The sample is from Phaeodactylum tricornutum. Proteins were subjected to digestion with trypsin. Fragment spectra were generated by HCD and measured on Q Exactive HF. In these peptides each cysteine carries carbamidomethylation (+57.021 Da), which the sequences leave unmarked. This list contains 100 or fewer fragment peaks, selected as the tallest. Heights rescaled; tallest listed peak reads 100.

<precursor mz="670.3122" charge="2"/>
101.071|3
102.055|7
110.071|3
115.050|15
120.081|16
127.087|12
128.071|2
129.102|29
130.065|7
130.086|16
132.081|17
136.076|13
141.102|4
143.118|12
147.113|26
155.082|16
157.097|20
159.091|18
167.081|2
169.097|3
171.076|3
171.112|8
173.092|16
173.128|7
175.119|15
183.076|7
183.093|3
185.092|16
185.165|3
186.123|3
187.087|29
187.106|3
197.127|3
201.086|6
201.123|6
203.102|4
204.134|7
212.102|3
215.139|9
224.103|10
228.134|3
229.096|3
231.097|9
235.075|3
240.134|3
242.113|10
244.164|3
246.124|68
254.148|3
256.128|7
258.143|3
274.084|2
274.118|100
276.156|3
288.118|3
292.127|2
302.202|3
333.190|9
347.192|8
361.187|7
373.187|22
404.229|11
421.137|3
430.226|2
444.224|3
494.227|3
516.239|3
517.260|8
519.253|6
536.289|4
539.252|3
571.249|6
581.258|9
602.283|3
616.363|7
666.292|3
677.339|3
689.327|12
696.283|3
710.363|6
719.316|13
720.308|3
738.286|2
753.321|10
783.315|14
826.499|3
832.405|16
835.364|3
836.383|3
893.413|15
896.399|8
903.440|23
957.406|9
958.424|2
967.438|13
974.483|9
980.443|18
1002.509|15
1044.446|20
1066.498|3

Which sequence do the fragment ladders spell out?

Precursor m/z 670.3122, charge 2+, neutral mass 1338.610 Da.

y series read C-terminus first; origin at water plus a proton (19.018):
y1 147.113: +128.095 = K
y2 276.156: +129.043 = E
y3 347.192: +71.036 = A
y4 494.227: +147.035 = M(+15.99)
y5 581.258: +87.031 = S
y6 696.283: +115.025 = D
y7 783.315: +87.032 = S
y8 896.399: +113.084 = L/I
y9 967.438: +71.039 = A
y10 1066.498: +99.060 = V
Mass difference, last y ion to MH+: 273.12 = a gap, perhaps C(+57.02) + L/I, or S + W

With a proton (1.007) as the starting point, the b ladder from the N-terminus reads:
b2 274.118: +273.111 = a gap, perhaps C(+57.02) + L/I, or S + W
b3 373.187: +99.069 = V
b4 444.224: +71.037 = A

Combined: (273.111 Da)VALSDSM[+15.9949]AEK. These steps give only the mass of each gap. Each L may be isoleucine.

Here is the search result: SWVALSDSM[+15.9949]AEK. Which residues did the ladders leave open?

SW accounts for the 273.111 gap (calc. 273.111).
The peptide's calculated mass is 1338.613 Da.

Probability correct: 0.99
Interpreted peaks: 102.06: E immonium, 129.10: y1-H2O, 130.09: y1-NH3, 147.11: y1, 159.09: W immonium, 246.12: a2, 258.14: y2-H2O, 274.12: b2, 276.16: y2, 347.19: y3, 373.19: b3, 421.14: internal DSM[+15.9949]A, 430.23: y4-CH4SO, 444.22: b4, 494.23: y4, 517.26: y5-CH4SO, 581.26: y5, 696.28: y6, 719.32: y7-CH4SO, 783.32: y7, 832.41: y8-CH4SO, 896.40: y8, 903.44: y9-CH4SO, 967.44: y9, 1002.51: y10-CH4SO, 1066.50: y10